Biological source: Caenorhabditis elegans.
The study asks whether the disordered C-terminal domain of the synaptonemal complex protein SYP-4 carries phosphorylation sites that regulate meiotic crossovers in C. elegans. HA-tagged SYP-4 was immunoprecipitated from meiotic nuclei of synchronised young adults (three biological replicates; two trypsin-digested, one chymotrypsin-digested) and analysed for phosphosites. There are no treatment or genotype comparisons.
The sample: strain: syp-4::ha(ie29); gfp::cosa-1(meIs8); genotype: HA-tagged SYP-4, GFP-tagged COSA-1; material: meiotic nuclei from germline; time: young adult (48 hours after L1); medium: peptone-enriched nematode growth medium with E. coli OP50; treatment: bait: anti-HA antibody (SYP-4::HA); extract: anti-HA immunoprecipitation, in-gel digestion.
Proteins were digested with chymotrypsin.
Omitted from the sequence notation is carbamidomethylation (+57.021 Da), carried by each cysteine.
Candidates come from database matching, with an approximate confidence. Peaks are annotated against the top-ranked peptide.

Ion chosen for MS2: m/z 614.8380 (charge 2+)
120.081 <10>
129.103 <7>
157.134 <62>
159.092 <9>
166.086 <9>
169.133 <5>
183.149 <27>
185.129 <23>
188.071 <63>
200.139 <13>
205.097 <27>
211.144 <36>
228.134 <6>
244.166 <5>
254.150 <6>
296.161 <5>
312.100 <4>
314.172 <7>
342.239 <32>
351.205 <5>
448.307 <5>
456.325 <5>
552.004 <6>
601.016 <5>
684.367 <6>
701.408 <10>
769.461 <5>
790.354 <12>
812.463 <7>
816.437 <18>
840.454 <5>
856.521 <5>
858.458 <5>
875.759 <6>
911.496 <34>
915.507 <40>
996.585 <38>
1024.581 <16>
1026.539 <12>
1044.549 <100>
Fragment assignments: 205.097 = y1 +W; 701.408 = y6; 351.205 = y6²⁺; 816.437 = y7 +D; 915.507 = y8 +V; 1044.549 = y9 +E; 185.129 = b2 +AI; 314.172 = b3 +E; 684.367 = b6 +VDR; 911.496 = b9 +LGG; 1024.581 = b10 +I; 1026.539 = y9-H2O; 296.161 = b3-H2O; 157.134 = a2; 996.585 = a10; 228.134 = internal-LGG; 159.092 = imm. W
Sequence: AIEVDRLGGIW
Estimated confidence: 0.99
Formula: C56H89N15O16; Precursor mass error: +0.2 ppm; Source protein: Protein irg-7 (irg-7, A0A131MBU3); Species: Caenorhabditis elegans; Observed mass: 1227.661 Da; Residues the ladder does not order: A1-I2, L7-G9